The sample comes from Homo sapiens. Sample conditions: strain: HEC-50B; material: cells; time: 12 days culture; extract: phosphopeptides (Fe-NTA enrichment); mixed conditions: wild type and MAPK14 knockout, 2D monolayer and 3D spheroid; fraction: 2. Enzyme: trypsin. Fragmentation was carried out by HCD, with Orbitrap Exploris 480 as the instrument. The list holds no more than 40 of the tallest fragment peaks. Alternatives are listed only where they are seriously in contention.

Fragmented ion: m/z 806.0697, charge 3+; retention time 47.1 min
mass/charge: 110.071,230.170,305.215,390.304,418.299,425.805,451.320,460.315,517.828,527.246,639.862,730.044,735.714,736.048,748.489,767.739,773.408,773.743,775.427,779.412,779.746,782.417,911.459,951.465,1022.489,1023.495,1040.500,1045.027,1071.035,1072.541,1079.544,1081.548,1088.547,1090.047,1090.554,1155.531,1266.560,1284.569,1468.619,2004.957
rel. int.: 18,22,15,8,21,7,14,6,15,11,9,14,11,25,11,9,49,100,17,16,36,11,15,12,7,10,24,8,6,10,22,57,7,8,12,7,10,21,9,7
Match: [TMTpro]-LK[TMTpro]S[Phospho]DEDEERVHEEL 99%
Chemical formula: C87[13C]14H165N22[15N]4O39P
Intensity explained: 52%
Precursor neutral mass: 2415.187 Da
Labelled peaks:
527.246 y4
782.417 y6
911.459 y7
1040.500 y8
1155.531 y9
1284.569 y10
418.299 b1
425.805 b2²⁺
1022.489 y8-H2O
1266.560 y10-H2O
1468.619 y12-H3PO4
460.315 b3-H3PO4²⁺
517.828 b4-H3PO4²⁺
639.862 b6-H3PO4²⁺
390.304 a1
773.408 p-H3PO4³⁺
110.071 imm H
305.215 tag ion
773.743 p-H3PO4³⁺ iso1